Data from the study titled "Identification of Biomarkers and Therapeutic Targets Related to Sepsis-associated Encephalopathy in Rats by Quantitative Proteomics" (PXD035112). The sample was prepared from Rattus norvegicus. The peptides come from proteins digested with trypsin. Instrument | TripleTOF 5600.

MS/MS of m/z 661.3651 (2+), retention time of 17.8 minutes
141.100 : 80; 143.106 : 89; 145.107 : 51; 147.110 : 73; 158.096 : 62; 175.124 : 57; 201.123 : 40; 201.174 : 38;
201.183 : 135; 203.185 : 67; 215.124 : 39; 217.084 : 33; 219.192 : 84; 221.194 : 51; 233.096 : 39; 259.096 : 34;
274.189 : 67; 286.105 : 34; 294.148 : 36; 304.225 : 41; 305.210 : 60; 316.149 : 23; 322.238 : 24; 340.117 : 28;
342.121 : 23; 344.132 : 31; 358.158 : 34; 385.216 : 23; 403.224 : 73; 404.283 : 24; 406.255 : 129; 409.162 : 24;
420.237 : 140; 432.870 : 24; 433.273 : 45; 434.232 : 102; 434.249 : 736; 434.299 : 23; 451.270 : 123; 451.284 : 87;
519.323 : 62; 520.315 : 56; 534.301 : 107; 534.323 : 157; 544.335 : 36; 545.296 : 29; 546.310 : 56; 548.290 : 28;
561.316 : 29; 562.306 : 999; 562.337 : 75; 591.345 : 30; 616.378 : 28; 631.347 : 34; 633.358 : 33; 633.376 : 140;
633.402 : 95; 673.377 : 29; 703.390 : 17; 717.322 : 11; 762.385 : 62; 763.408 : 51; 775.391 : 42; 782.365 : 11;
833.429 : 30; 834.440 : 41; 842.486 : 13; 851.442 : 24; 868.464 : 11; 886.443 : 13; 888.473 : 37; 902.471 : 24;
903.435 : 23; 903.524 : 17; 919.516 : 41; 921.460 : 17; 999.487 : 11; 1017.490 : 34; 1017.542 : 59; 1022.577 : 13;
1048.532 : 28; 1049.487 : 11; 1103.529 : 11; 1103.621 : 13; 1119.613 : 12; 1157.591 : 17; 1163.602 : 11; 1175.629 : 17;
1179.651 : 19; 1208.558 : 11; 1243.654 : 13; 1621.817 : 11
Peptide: [+304.2054]-ELGSLDEVR
Match confidence: near certain
Elemental formula: C49[13C]7H96N15[15N]O20; Calculated monoisotopic mass: 1320.7192 Da; Error: -2.7 ppm; Share of listed intensity explained: 24%; Cleavages seen: 5 of 8; Protein match: Biliverdin reductase A (Blvra, P46844); Protein's organism: Rattus norvegicus; Order not shown by the fragments: G3-S4, L5-D6, V8-R9
Peak annotations: y2 at 274.189, whole tag at 305.210, int SLD at 316.149, int LDE at 358.158, y3-H2O at 385.216, y3 at 403.224, a1 at 406.255, b1 at 434.249, y5 at 631.347, b4-H2O at 673.377, y7 at 775.391, y8 at 888.473, b6 at 919.516, b7 at 1048.532